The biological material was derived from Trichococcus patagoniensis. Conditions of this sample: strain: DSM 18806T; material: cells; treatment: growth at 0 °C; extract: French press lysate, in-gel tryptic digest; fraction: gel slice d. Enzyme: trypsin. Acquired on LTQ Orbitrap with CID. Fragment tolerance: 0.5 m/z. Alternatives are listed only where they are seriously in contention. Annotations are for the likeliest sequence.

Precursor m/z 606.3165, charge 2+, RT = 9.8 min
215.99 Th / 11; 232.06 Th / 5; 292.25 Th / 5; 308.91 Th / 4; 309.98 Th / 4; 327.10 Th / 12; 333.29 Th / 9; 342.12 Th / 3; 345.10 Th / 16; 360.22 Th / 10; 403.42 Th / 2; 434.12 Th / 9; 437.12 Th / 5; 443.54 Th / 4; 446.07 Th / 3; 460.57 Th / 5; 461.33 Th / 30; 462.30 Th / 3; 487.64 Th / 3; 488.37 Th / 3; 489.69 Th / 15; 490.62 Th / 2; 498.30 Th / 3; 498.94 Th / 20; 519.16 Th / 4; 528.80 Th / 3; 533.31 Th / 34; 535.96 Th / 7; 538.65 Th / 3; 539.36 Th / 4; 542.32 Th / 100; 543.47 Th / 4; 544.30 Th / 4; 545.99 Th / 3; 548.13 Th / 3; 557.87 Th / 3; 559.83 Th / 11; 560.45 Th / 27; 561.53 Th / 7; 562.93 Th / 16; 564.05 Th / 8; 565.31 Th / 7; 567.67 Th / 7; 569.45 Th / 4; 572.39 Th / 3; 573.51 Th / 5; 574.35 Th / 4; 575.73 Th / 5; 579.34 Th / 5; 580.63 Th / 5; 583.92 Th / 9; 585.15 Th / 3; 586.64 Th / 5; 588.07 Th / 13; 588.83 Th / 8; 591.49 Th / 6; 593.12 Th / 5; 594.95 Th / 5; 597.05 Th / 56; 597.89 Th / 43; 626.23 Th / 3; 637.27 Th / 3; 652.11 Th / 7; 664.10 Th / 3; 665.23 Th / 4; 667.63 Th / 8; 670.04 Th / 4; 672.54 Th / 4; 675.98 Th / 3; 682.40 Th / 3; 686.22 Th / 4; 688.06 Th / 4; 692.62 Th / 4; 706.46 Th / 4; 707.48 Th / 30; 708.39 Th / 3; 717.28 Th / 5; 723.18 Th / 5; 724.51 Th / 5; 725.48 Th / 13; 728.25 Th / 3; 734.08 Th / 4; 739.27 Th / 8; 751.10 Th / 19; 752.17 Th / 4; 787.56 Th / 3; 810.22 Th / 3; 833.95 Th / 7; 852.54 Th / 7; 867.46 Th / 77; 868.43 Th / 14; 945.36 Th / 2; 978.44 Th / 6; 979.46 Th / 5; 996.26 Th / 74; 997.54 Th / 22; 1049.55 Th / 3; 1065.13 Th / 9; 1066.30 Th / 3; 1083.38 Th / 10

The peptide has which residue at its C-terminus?
Lysine [K].

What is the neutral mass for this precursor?
1210.618 Da, i.e. (m/z − 1.00728) × 2.

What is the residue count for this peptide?
The peptide has 10 residues.

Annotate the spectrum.
215.99 is b2, 327.10 is b3-18, 345.10 is b3, 360.22 is y3, 434.12 is y7^2+, 461.33 is y4, 462.30 is y4 isotope, 498.94 is y8^2+, 533.31 is b9^2+, 560.45 is y5, 561.53 is y5 isotope, 562.93 is y9^2+, 597.05 is parent-18^2+, 652.11 is b5, 707.48 is y6, 708.39 is y6 isotope, 751.10 is b6, 752.17 is b6 isotope, 867.46 is y7, 868.43 is y7 isotope, 978.44 is y8-18, 996.26 is y8

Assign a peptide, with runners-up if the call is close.
SKEC(cam)FVTGRK [confident, 99%]

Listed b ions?
b2, b3, b5, b6 and b9.

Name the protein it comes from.
Large ribosomal subunit protein bL28 (rpmB, A0A2T5IAH3), residues 2 to 11.